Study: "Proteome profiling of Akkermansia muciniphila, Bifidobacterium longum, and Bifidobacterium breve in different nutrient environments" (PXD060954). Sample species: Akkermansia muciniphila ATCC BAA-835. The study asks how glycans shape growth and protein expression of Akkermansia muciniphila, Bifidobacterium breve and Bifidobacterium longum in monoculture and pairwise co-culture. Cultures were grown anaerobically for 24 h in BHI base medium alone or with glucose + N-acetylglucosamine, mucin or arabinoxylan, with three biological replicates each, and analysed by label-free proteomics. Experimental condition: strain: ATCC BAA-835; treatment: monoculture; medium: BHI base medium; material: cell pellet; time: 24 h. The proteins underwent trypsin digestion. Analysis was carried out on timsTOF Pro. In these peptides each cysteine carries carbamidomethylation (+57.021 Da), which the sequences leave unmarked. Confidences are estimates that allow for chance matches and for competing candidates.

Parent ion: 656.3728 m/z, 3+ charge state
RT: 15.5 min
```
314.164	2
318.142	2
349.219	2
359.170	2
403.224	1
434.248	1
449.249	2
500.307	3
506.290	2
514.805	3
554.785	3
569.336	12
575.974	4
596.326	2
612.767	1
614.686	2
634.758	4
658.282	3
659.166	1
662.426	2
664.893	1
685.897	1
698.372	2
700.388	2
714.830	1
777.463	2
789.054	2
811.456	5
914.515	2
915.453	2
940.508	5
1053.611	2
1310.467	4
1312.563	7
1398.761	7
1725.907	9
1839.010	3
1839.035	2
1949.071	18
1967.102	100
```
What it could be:
1. KLALVHDHIEIEPSPIR (confident, 99%)
Modified residues: none | Calculated monoisotopic mass: 1966.1000 Da | Intensity explained: 67% | Protein match: DNA-directed RNA polymerase subunit beta (rpoB, B2UQY2) | Location: 962-978 | Taxon: Akkermansia muciniphila | Precursor neutral mass: 1966.097 Da | Residues the ladder does not order: A3-H6, P13-R17
Ion assignments:
```
314.164	2 (?)
318.142	2 (?)
349.219	2 (?)
359.170	2 (?)
403.224	1 (?)
434.248	1 (?)
449.249	2 (b8-NH3++)
500.307	3 (?)
506.290	2 (?)
514.805	3 (?)
554.785	3 (?)
569.336	12 (y5+)
575.974	4 (y15+++)
596.326	2 (?)
612.767	1 (?)
614.686	2 (?)
634.758	4 (?)
658.282	3 (?)
659.166	1 (?)
662.426	2 (b6+)
664.893	1 (?)
685.897	1 (?)
698.372	2 (y6+)
700.388	2 (?)
714.830	1 (?)
777.463	2 (b7+)
789.054	2 (?)
811.456	5 (y7+)
914.515	2 (b8+)
915.453	2 (?)
940.508	5 (y8+)
1053.611	2 (y9+)
1310.467	4 (?)
1312.563	7 (?)
1398.761	7 (b12+)
1725.907	9 (y15+)
1839.010	3 (y16+)
1839.035	2 (?)
1949.071	18 (?)
1967.102	100 (parent+)
```